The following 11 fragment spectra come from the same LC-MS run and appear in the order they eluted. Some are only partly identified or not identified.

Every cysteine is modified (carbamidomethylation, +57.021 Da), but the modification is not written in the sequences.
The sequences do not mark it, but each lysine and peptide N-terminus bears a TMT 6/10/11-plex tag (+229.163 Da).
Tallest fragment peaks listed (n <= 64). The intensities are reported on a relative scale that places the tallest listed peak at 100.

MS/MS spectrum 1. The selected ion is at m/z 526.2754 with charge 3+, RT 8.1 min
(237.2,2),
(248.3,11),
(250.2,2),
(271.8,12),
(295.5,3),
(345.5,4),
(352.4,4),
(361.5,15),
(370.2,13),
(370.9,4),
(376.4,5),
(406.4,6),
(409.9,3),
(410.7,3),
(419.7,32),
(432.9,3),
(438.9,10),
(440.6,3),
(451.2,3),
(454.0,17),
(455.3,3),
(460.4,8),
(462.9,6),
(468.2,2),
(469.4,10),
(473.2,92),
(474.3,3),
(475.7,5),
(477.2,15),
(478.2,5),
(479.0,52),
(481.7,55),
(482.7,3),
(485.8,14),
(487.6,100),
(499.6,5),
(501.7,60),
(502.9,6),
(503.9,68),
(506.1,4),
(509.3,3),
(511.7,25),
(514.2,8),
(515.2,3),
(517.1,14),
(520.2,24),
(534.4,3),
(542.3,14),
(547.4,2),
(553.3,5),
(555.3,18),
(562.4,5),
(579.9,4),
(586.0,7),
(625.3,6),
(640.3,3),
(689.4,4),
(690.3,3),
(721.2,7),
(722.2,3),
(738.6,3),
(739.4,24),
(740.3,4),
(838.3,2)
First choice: SHTPSPTS[Phospho]PK
Probability correct: 98%
Modified residues: phosphorylation on S8 | Explained intensity: 43% | From protein: Adenylyl cyclase-associated protein 2 (CAP2, P40123) | Organism: Homo sapiens | Precursor neutral mass: 1575.804 Da | Residues whose order the peaks leave open: S1-H2, P4-S5, P6-T7, P9-K10
Peak assignments: 271.8 (y3-H3PO4++), 370.2 (b5++), 419.7 (y5++), 454.0 (b2 or y6-H2O++), 460.4 (b7-H2O++), 469.4 (b7++), 473.2 (y2), 474.3 (y2 isotope), 503.9 (b8-H3PO4++), 511.7 (y7++), 520.2 (p-H2O+++), 542.3 (y3-H3PO4), 555.3 (b3), 562.4 (y8++), 640.3 (y3), 739.4 (b5), 838.3 (y5)

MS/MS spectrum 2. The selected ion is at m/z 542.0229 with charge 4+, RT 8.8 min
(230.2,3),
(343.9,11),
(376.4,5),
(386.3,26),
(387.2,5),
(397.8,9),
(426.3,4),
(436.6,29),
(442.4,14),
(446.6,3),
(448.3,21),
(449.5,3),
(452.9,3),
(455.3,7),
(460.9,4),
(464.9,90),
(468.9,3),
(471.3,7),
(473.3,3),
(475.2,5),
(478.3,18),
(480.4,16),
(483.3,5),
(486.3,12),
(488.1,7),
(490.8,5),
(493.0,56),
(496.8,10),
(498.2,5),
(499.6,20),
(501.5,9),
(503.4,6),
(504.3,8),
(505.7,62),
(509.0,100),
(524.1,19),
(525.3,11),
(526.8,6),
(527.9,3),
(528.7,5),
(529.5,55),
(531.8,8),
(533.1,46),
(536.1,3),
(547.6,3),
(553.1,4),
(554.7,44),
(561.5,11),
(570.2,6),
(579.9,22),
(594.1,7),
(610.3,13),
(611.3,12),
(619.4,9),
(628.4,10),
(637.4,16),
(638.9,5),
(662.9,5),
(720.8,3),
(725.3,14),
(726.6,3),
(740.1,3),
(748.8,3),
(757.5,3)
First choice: GVPAGNS[Phospho]DTEGGQPGRK
Probability correct: 99%
Modified residues: phosphorylation on S7 | Explained intensity: 42% | From protein: Apoptotic chromatin condensation inducer in the nucleus (ACIN1, Q9UKV3) | Organism: Homo sapiens | Precursor neutral mass: 2164.062 Da | Residues whose order the peaks leave open: G1-V2, A4-N6, G11-Q13, P14-R16
Peak assignments: 343.9 (y4++), 376.4 (y1), 386.3 (b2), 387.2 (b2 isotope), 464.9 (y7++), 483.3 (b3), 504.3 (b8++), 505.7 (b9-H3PO4++), 529.5 (y8++), 554.7 (b9++), 579.9 (y9++), 610.3 (b10-H2O++), 619.4 (b10++), 637.4 (y10++), 720.8 (y11++), 725.3 (b6), 757.5 (y13-H3PO4++)

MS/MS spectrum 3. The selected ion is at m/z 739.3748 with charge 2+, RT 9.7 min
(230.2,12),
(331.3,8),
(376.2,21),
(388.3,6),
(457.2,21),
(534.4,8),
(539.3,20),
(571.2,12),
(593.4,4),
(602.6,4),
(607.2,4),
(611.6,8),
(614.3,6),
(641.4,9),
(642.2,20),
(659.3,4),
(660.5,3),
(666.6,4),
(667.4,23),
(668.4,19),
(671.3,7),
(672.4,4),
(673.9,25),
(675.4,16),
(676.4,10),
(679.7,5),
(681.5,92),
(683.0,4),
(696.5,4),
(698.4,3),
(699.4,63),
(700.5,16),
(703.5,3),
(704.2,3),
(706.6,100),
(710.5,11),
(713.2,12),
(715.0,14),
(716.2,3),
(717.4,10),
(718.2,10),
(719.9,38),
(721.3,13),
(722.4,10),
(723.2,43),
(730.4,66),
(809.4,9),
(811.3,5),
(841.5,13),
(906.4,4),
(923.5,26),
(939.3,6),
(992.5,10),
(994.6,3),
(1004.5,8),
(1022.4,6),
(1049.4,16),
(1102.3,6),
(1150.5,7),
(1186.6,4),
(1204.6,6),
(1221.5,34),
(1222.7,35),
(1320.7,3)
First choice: TGS[Phospho]NAAQYK
Probability correct: 99%
Modified residues: phosphorylation on S3 | Explained intensity: 31% | From protein: Actin filament-associated protein 1 (AFAP1, Q8N556) | Organism: Homo sapiens | Precursor neutral mass: 1476.735 Da | Residues whose order the peaks leave open: none
Peak assignments: 331.3 (b1), 376.2 (y1), 388.3 (b2), 457.2 (b3-H3PO4), 539.3 (y2), 571.2 (b4-H3PO4), 642.2 (b5-H3PO4), 667.4 (y3), 713.2 (b6-H3PO4), 730.4 (p-H2O++), 809.4 (y5), 811.3 (b6), 841.5 (b7-H3PO4), 906.4 (y6-NH3), 923.5 (y6), 939.3 (b7), 992.5 (y7-H3PO4), 1004.5 (b8-H3PO4), 1049.4 (y8-H3PO4), 1102.3 (b8)

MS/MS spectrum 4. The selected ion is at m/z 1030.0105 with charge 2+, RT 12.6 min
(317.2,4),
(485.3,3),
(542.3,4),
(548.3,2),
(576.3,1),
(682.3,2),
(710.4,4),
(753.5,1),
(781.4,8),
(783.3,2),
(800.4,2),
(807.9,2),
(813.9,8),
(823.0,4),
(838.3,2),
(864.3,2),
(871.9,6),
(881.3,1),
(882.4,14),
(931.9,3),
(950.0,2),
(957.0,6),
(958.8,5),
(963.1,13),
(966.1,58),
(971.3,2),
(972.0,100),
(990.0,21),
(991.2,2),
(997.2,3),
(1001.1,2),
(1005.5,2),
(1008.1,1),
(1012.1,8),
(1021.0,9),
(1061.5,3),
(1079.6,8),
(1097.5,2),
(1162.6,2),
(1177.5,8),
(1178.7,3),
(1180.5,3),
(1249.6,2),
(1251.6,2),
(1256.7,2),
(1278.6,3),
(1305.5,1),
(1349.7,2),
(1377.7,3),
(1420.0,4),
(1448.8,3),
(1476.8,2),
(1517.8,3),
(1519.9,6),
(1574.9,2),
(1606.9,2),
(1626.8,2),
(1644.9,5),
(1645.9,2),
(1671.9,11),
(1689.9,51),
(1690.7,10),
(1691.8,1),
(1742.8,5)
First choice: SPAGPAATPAQAQAAST[Phospho]PR
Probability correct: 95%
Modified residues: phosphorylation on T17 | Explained intensity: 39% | From protein: Treacle protein (TCOF1, Q13428) | Organism: Homo sapiens | Precursor neutral mass: 2058.006 Da | Residues whose order the peaks leave open: P2-A3, P5-A6, P9-Q11, T17-R19
Peak assignments: 317.2 (b1), 485.3 (b3), 542.3 (b4), 682.3 (y6), 710.4 (b6), 781.4 (b7), 783.3 (y8-H3PO4), 823.0 (y18-H3PO4++), 871.9 (y18++), 882.4 (b8), 1021.0 (p-H2O++), 1079.6 (y11-H3PO4), 1177.5 (y11), 1178.7 (b11), 1180.5 (y12-H3PO4), 1249.6 (b12), 1251.6 (y13-H3PO4), 1278.6 (y12), 1377.7 (b13), 1448.8 (b14), 1476.8 (y16-H3PO4), 1517.8 (y15), 1519.9 (b15), 1574.9 (y16), 1606.9 (b16), 1644.9 (y18-H3PO4), 1689.9 (b17-H3PO4), 1690.7 (b17-H3PO4 isotope), 1742.8 (y18)

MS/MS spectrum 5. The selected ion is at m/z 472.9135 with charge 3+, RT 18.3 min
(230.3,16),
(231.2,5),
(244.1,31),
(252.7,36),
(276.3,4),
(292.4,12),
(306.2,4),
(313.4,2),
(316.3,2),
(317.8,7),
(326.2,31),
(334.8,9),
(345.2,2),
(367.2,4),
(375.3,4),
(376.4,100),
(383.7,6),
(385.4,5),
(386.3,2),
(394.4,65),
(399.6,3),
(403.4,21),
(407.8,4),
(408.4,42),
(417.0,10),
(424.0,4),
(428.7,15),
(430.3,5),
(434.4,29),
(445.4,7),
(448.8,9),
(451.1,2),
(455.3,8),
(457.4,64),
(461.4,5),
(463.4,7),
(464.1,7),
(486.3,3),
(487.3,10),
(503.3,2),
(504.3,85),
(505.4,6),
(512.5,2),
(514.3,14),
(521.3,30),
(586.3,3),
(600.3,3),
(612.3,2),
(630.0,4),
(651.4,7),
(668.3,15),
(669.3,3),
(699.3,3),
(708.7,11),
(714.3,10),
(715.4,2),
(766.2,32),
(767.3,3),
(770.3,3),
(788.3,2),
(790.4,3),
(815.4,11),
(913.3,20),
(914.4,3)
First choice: TNS[Phospho]PGFQK
Probability correct: 75%
Lower-ranked matches: T[Phospho]NSPGFQK, probability 20%
From protein: RNA-binding protein 26 (RBM26, Q5T8P6) | Organism: Homo sapiens | Precursor neutral mass: 1415.719 Da
Peak assignments (best match): 252.7 (y2++), 306.2 (b4-H3PO4++), 326.2 (y3++), 334.8 (b5-H3PO4++), 376.4 (y1), 383.7 (b5++), 403.4 (y5++), 408.4 (b6-H3PO4++), 445.4 (b2), 457.4 (b6++), 486.3 (y2-H2O), 504.3 (y2), 505.4 (y2 isotope), 514.3 (b3-H3PO4), 521.3 (b7++), 612.3 (b3), 651.4 (y3), 668.3 (b5-H3PO4), 669.3 (b5-H3PO4 isotope), 766.2 (b5), 767.3 (b5 isotope), 815.4 (b6-H3PO4), 913.3 (b6), 914.4 (b6 isotope)

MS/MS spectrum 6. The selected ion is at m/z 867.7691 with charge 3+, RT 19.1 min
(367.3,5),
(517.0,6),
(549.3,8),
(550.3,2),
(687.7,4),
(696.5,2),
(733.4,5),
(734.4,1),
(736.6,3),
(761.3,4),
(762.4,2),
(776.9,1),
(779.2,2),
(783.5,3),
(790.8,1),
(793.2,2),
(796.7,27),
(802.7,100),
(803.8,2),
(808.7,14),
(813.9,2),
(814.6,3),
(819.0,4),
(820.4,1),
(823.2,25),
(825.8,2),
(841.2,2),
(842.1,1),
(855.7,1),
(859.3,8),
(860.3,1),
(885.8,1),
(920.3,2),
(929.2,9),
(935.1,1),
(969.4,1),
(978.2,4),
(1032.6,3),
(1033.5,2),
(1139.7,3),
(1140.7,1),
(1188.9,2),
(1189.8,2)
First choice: SYS[Phospho]PDGKES[Phospho]PSDKK
Probability correct: 75%
Lower-ranked matches: S[Phospho]YSPDGKES[Phospho]PSDKK, probability 15%
From protein: Matrin-3 (MATR3, P43243) | Organism: Homo sapiens | Precursor neutral mass: 2600.285 Da
Peak assignments (best match): 367.3 (y2++), 517.0 (y5++), 549.3 (b3-H3PO4), 550.3 (b3-H3PO4 isotope), 733.4 (y2), 734.4 (y2 isotope), 736.6 (b9-H3PO4++), 761.3 (b5-H3PO4), 762.4 (b5-H3PO4 isotope), 823.2 (y9-H3PO4++), 841.2 (b5-H2O), 842.1 (b5-H2O isotope), 859.3 (b5), 860.3 (b5 isotope), 929.2 (y11-H3PO4++ or y10++), 978.2 (y11++), 1032.6 (y5), 1033.5 (y5 isotope)

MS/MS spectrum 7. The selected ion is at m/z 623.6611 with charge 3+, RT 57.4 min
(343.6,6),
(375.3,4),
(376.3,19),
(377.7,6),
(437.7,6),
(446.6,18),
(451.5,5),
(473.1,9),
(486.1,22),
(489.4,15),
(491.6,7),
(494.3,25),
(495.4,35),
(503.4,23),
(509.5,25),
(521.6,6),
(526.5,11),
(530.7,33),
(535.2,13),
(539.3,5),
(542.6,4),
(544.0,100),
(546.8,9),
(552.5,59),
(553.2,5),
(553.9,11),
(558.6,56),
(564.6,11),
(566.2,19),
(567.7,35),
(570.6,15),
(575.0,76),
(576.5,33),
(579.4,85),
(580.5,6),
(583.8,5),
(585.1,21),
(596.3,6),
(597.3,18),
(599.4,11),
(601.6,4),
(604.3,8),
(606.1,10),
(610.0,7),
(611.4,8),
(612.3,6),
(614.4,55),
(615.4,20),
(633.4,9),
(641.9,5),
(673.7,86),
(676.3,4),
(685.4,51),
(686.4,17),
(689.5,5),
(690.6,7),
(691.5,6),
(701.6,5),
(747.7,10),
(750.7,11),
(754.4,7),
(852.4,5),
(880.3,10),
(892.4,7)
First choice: LS[Phospho]TTPAHS[Phospho]PVLK
Probability correct: 35%
Lower-ranked matches: LSTT[Phospho]PAHS[Phospho]PVLK, probability 35%; LST[Phospho]TPAHS[Phospho]PVLK, probability 25%
From protein: Angiomotin-like protein 1 (AMOTL1, Q8IY63) | Organism: Homo sapiens | Precursor neutral mass: 1867.961 Da
Peak assignments (best match): 376.3 (y1), 446.6 (y6-H3PO4++), 489.4 (y2), 495.4 (y6++), 509.5 (b7++), 530.7 (y7++ or y8-H3PO4++), 544.0 (b8-H3PO4++), 570.6 (y8-H2O++ or y3-H2O), 579.4 (y8++), 611.4 (b3), 614.4 (b4-H3PO4), 615.4 (b4-H3PO4 isotope), 685.4 (y4), 686.4 (y4 isotope), 747.7 (b11++), 880.3 (b6)

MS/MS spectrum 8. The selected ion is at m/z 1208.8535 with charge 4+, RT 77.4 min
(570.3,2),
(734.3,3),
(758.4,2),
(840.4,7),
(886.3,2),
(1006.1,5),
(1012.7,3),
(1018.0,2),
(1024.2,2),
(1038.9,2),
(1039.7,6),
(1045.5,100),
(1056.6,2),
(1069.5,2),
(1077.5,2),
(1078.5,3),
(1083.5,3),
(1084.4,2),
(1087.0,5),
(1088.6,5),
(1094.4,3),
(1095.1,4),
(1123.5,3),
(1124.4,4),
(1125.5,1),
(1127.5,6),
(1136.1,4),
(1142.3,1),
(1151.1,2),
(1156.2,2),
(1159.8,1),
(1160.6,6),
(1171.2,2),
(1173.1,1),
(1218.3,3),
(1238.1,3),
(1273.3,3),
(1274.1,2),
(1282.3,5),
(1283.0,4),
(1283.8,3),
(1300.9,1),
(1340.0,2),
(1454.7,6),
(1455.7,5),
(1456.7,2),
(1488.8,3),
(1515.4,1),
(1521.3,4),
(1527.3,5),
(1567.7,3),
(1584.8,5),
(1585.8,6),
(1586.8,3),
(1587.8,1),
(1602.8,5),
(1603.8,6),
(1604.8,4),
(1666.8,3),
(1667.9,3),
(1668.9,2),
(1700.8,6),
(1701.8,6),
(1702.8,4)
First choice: SGSALLQS[Phospho]QSSTEDPKDEPAELKPDSEDLSSQSSASK
Probability correct: 40%
Lower-ranked matches: SGSALLQSQS[Phospho]STEDPKDEPAELKPDSEDLSSQSSASK, probability 25%; SGSALLQSQSS[Phospho]TEDPKDEPAELKPDSEDLSSQSSASK, probability 25%; SGSALLQSQSST[Phospho]EDPKDEPAELKPDSEDLSSQSSASK, probability 5%
From protein: E3 ubiquitin-protein ligase BRE1A (RNF20, Q5VTR2) | Organism: Homo sapiens | Precursor neutral mass: 4831.385 Da
Peak assignments (best match): 1282.3 (y20++), 1454.7 (y12), 1455.7 (y12 isotope), 1567.7 (b13-H2O), 1585.8 (b13), 1586.8 (b13 isotope), 1602.8 (b14-H3PO4), 1666.8 (y14), 1667.9 (y14 isotope), 1700.8 (b14), 1701.8 (b14 isotope)

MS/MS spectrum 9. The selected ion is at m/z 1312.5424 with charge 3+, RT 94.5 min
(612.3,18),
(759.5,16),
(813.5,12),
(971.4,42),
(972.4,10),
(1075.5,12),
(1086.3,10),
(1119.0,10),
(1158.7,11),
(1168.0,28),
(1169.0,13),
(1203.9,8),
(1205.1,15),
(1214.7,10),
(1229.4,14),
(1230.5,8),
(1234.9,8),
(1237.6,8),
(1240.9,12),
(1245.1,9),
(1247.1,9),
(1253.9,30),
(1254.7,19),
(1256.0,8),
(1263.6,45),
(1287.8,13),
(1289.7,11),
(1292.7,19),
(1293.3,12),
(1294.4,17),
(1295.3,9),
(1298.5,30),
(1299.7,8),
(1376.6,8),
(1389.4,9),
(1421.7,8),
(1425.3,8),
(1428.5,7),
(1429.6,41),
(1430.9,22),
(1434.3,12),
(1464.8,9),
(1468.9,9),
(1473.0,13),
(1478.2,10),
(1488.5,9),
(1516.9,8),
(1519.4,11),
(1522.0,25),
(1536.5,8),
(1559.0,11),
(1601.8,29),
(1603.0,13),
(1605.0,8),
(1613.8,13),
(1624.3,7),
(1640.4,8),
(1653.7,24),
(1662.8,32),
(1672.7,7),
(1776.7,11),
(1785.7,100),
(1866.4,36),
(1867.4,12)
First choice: FFNSSGSSDASIGDPSQS[Phospho]DDPDDPDDPDFPGSPVR
Probability correct: 55%
Lower-ranked matches: FFNSSGSSDASIGDPS[Phospho]QSDDPDDPDDPDFPGSPVR, probability 35%
From protein: Serine/threonine-protein kinase haspin (HASPIN, Q8TF76) | Organism: Homo sapiens | Precursor neutral mass: 3934.605 Da
Peak assignments (best match): 612.3 (y6), 759.5 (y7), 813.5 (y15++), 971.4 (y9), 972.4 (y9 isotope), 1086.3 (y10), 1168.0 (y21++), 1229.4 (b10), 1230.5 (b10 isotope), 1245.1 (y23-H2O++), 1253.9 (y23++), 1298.5 (y12), 1299.7 (y12 isotope), 1376.6 (b25-H3PO4++), 1389.4 (y26++), 1429.6 (b12), 1434.3 (b26-H3PO4++), 1601.8 (b14), 1603.0 (b14 isotope), 1613.8 (b29-H3PO4++), 1653.7 (b29-H2O++), 1662.8 (b29++), 1785.7 (b16)

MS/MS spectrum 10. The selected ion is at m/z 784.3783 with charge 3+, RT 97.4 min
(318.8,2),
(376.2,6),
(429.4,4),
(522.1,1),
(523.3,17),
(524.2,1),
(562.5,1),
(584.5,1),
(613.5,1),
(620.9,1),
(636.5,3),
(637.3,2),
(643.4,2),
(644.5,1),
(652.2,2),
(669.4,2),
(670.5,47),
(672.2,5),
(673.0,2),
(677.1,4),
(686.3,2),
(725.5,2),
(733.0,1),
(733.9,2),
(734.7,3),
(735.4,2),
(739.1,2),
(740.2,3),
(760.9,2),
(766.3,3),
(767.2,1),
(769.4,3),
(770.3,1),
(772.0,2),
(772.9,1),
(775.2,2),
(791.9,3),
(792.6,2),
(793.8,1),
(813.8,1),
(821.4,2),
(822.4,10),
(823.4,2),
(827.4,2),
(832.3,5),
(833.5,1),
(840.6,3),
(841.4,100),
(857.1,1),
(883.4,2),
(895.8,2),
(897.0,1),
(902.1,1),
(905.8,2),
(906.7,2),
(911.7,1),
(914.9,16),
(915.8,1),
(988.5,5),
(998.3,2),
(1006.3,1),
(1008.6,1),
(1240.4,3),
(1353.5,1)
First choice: AQPSSS[Phospho]EDELDNVFFK
Probability correct: 45%
Lower-ranked matches: AQPSS[Phospho]SEDELDNVFFK, probability 45%; AQPS[Phospho]SSEDELDNVFFK, probability 10%
From protein: Rho GTPase-activating protein 21 (ARHGAP21, Q5T5U3) | Organism: Homo sapiens | Precursor neutral mass: 2350.113 Da
Peak assignments (best match): 376.2 (y1), 429.4 (b2), 523.3 (y2), 524.2 (y2 isotope), 670.5 (y3), 733.9 (y10-H2O++), 734.7 (b11++), 791.9 (b12++), 792.6 (b13-H3PO4++), 832.3 (b13-H2O++), 841.4 (b13++), 883.4 (y5), 914.9 (b14++), 988.5 (b15++), 1240.4 (b9)

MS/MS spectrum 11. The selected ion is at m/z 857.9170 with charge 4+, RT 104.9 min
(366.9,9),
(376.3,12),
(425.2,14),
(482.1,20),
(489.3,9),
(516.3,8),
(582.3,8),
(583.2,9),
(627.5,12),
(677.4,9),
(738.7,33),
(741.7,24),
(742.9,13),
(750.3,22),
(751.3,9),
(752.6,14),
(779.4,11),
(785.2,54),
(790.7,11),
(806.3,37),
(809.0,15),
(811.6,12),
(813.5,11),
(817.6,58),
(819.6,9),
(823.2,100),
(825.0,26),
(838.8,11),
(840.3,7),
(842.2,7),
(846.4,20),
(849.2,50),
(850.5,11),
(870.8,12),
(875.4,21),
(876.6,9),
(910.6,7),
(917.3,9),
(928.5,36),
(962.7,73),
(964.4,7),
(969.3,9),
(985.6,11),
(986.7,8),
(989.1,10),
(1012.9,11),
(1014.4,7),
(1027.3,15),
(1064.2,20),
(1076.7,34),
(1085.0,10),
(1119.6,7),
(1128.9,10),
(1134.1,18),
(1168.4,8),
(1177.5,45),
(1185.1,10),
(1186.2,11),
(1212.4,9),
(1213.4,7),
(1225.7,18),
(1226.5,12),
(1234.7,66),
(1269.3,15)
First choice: SQASM[Oxidation]VINSDT[Phospho]DDEEEVSAALTLAHLK
Probability correct: 65%
Lower-ranked matches: SQASM[Oxidation]VINS[Phospho]DTDDEEEVSAALTLAHLK, probability 35%
From protein: Mediator of DNA damage checkpoint protein 1 (MDC1, Q14676) | Organism: Homo sapiens | Precursor neutral mass: 3427.639 Da
Peak assignments (best match): 376.3 (y1), 489.3 (y2), 516.3 (b3), 627.5 (y10++), 741.7 (y12++), 785.2 (y19+++), 806.3 (y13++), 823.2 (y20+++), 849.2 (b6), 870.8 (y14++), 928.5 (y15++), 962.7 (b7), 985.6 (y16++), 1027.3 (y17-H3PO4++), 1177.5 (y19++)

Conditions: Source organism: Homo sapiens. Sample conditions: strain: HEK293T; material: cells; extract: phosphopeptide enrichment (Fe-NTA); fraction: 5. The proteins had been digested by trypsin. For these measurements the instrument was Orbitrap Fusion Lumos and fragmentation was done by CID. The fragment scans are low resolution (about ±0.5 m/z).